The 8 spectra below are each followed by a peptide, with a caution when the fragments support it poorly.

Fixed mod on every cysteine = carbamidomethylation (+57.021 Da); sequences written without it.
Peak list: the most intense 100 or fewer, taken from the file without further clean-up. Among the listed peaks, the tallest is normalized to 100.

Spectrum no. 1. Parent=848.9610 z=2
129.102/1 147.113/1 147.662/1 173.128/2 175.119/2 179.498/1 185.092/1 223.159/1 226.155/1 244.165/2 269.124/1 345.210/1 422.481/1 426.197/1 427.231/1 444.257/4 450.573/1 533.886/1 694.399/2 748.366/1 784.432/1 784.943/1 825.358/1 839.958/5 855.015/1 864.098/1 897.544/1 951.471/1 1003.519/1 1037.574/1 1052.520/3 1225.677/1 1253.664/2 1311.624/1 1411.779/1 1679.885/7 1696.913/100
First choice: ERLNFLTEHIPTAR
Reliability: uncertain
Ion assignments: 175.119 -> y1, 269.124 -> b2-NH3, 427.231 -> y4-NH3, 444.257 -> y4, 694.399 -> y6, 784.432 -> y13++, 839.958 -> precursor-H2O++, 1003.519 -> b8, 1037.574 -> y9, 1225.677 -> a10, 1253.664 -> b10, 1411.779 -> y12, 1696.913 -> precursor

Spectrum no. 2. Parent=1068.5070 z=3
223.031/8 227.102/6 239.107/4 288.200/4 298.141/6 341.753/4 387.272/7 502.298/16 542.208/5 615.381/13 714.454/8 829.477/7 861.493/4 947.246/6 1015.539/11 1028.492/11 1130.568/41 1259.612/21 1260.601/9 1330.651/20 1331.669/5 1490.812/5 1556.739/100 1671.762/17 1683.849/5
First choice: TEEALDALNAYLEVDPEAEDADDVLDVIR
Reliability: probable
Theoretical neutral mass: 3202.5041 Da | Precursor error: -1.5 ppm | Stretches of unproven order: T1-A10, Y11-V14, P16-E17, A21-D22, I28-R29
Ion assignments: 227.102 -> int. PE, 288.200 -> y2, 298.141 -> int. PEA, 387.272 -> y3, 502.298 -> y4, 542.208 -> int. PEAED, 615.381 -> y5, 714.454 -> y6, 829.477 -> y7, 1015.539 -> y9, 1028.492 -> b10, 1130.568 -> y10, 1259.612 -> y11, 1330.651 -> y12, 1556.739 -> y14, 1671.762 -> y15

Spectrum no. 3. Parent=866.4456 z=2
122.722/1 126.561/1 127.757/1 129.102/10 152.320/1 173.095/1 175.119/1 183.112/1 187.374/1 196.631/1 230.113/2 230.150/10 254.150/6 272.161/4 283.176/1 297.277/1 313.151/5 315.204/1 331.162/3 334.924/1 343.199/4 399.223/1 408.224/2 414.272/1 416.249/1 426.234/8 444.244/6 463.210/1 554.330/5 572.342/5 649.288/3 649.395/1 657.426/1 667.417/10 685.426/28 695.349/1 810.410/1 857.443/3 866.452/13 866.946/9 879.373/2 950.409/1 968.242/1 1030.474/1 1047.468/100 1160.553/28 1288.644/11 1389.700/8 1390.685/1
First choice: LSAATKLPATEWCAGR
Reliability: probable
Theoretical neutral mass: 1730.8774 Da | Precursor error: -0.4 ppm | Stretches of unproven order: L1-A3, T10-E11, C13-G15
Ion assignments: 175.119 -> y1, 183.112 -> b2-H2O, 230.113 -> int. SAA, 230.150 -> int. TK, 254.150 -> b3-H2O, 272.161 -> b3, 315.204 -> a4, 331.162 -> int. SAAT, 343.199 -> b4, 414.272 -> int. ATKL, 416.249 -> a5, 426.234 -> b5-H2O, 444.244 -> b5, 463.210 -> y4, 554.330 -> b6-H2O, 572.342 -> b6, 649.288 -> y5, 657.426 -> a7, 667.417 -> b7-H2O, 685.426 -> b7, 695.349 -> y12++, 857.443 -> precursor-H2O++, 866.452 -> precursor++, 879.373 -> y7, 950.409 -> y8, 1047.468 -> y9, 1160.553 -> y10, 1288.644 -> y11, 1389.700 -> y12

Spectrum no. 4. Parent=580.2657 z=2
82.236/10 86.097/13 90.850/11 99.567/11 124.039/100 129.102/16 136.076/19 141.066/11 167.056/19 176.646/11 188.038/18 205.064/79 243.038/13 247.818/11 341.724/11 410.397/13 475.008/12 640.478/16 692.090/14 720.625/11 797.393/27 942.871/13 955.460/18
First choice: GM(ox)ASYMASLGR
Reliability: uncertain
Ion assignments: 86.097 -> immonium L/I, 136.076 -> immonium Y, 141.066 -> b2-CH4SO, 205.064 -> b2, 797.393 -> y7, 955.460 -> y9

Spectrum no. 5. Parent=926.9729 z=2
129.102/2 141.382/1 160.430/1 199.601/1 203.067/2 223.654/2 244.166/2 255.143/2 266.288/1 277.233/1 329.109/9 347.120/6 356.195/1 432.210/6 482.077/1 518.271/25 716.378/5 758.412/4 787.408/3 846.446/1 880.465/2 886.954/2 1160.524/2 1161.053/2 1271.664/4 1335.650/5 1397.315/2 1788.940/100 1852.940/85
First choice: RFVDYINM(ox)SQPITPR
Reliability: uncertain
Ion assignments: 255.143 -> y2-NH3, 356.195 -> y3-NH3, 518.271 -> b4, 1335.650 -> y11, 1852.940 -> precursor

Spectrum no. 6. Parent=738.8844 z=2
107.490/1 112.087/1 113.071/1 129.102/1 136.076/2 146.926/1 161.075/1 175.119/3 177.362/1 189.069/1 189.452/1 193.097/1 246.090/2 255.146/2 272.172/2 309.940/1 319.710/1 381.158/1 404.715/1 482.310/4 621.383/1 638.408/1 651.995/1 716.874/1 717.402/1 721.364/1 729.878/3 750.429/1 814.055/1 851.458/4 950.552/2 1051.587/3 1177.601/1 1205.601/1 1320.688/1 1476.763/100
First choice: GMGYTVTERPIPR
Reliability: secure
Theoretical neutral mass: 1475.7555 Da | Precursor error: -0.8 ppm | Stretches of unproven order: G1-M2, Y4-E8, P10-I11
Ion assignments: 112.087 -> immonium R-NH3, 136.076 -> immonium Y, 161.075 -> a2, 175.119 -> y1, 189.069 -> b2, 246.090 -> b3, 255.146 -> y2-NH3, 272.172 -> y2, 482.310 -> y4, 621.383 -> y5-NH3, 638.408 -> y5, 729.878 -> precursor-H2O++, 750.429 -> y6-NH3, 950.552 -> y8-NH3, 1051.587 -> y9-NH3, 1177.601 -> a11, 1205.601 -> b11, 1476.763 -> precursor

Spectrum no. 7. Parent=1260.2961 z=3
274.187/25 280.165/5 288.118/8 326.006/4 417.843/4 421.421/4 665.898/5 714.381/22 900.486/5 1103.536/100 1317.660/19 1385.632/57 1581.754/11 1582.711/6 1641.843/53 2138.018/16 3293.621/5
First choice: LMQWYRDTGAYPVTLNLDPGAVTLPYEPDIDVR
Reliability: uncertain
Ion assignments: 274.187 -> y2, 714.381 -> y6, 1103.536 -> y9, 1317.660 -> y11, 1385.632 -> b11, 1581.754 -> b13, 1641.843 -> y15, 2138.018 -> b18

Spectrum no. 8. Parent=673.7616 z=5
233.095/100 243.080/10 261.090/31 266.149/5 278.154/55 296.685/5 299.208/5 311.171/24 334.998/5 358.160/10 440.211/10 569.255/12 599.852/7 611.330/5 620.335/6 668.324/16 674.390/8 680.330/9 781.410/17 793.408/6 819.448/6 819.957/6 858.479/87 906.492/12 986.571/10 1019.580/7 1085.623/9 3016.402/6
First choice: EMPNVEEVIIKTDTKEFYLVKPQIIEMK
Reliability: uncertain
Ion assignments: 233.095 -> a2, 243.080 -> b2-H2O, 261.090 -> b2, 278.154 -> y2, 311.171 -> int. PNV, 358.160 -> int. VEE, 440.211 -> int. PNVE, 569.255 -> int. PNVEE, 668.324 -> int. PNVEEV, 819.448 -> y13++, 819.957 -> y13++ 13C, 858.479 -> y7, 986.571 -> y8, 1085.623 -> y9

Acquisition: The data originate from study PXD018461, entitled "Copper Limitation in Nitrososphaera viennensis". The biological source of the sample is Nitrososphaera viennensis EN76. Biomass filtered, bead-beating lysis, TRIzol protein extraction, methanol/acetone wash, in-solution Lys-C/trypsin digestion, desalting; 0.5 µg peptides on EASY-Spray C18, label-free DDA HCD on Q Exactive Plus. Enzymatic digestion was performed using trypsin. Source instrument: Q Exactive Plus. Charge deconvolution was applied to those fragments whose charge was readable.